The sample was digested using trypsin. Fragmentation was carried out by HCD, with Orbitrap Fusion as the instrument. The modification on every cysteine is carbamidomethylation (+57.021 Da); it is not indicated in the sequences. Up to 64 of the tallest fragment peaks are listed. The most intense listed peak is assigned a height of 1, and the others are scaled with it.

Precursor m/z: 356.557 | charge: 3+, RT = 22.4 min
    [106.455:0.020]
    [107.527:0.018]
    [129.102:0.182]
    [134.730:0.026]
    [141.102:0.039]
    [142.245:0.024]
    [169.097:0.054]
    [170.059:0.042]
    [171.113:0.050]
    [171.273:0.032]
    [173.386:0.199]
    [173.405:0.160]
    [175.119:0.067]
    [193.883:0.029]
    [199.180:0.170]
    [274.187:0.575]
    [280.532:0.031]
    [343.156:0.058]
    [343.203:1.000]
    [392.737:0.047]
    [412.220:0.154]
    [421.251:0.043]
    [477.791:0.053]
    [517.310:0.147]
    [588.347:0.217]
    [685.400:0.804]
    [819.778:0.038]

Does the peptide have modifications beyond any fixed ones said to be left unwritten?
No.

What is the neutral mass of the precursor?
Multiplying (m/z − 1.00728) by 3 gives a neutral mass of 1066.649 Da.

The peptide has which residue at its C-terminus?
R (arginine).

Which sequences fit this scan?
ILGVPAKDVR (prob. 0.99)

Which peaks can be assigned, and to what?
343.203 (y6++); 685.400 (y6); 274.187 (y2); 588.347 (y5); 199.180 (a2); 412.220 (internal PAKD); 517.310 (y4); 175.119 (y1); 169.097 (internal PA); 477.791 (y9++); 171.113 (internal LG); 392.737 (y7++); 421.251 (y8++); 141.102 (internal PA-CO)

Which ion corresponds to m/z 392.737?
m/z 392.737 is assigned as y7++, that is, the last 7 residues (VPAKDVR), charge 2+.